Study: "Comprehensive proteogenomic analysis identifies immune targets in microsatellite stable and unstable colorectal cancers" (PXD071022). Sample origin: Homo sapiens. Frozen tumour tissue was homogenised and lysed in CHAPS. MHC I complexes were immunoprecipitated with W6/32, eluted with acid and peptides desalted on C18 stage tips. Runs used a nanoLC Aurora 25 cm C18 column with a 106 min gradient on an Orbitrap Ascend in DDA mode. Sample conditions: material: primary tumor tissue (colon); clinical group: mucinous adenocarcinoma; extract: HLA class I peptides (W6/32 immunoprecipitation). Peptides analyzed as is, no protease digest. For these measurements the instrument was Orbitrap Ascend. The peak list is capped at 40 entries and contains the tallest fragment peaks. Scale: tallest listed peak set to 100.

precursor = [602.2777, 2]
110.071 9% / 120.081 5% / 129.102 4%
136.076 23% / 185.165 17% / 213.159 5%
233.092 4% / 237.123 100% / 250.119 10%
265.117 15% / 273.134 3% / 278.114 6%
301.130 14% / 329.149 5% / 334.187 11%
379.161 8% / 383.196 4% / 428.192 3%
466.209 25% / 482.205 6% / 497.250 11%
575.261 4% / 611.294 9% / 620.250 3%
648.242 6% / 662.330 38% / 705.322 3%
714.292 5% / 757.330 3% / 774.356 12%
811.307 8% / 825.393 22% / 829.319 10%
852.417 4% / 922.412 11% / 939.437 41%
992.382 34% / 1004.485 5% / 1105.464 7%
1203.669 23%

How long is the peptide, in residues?
The peptide is 9 residues long.

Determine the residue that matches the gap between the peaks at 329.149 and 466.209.
The observed gap, 137.060, agrees with the residue mass of histidine (H), 137.059.

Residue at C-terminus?
Residue: phenylalanine (F).

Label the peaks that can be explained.
110.07 imm(H), 120.08 imm(F), 136.08 imm(Y), 237.12 a2+, 250.12 int YN-CO, 265.12 b2+, 273.13 int HY-CO, 278.11 int YN, 301.13 int HY, 329.15 y2+, 334.19 int PVH, 379.16 b3+, 466.21 y3+, 497.25 int YPVH, 662.33 y5+, 825.39 y6+, 922.41 y7-NH3+, 939.44 y7+

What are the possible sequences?
TYNYPVHYF
P(correct): 0.99
Lower-ranked matches: -

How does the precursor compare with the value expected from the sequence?
Referenced to the computed m/z of 602.2771, the error is +1.0 ppm.

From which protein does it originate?
Cell cycle control protein 50A (TMEM30A, Q9NV96), residues 296 to 304.

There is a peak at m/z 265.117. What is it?
The peak at m/z 265.117 comes from b2+, that is, the first 2 residues (TY), charge 1+.

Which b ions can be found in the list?
b2 and b3.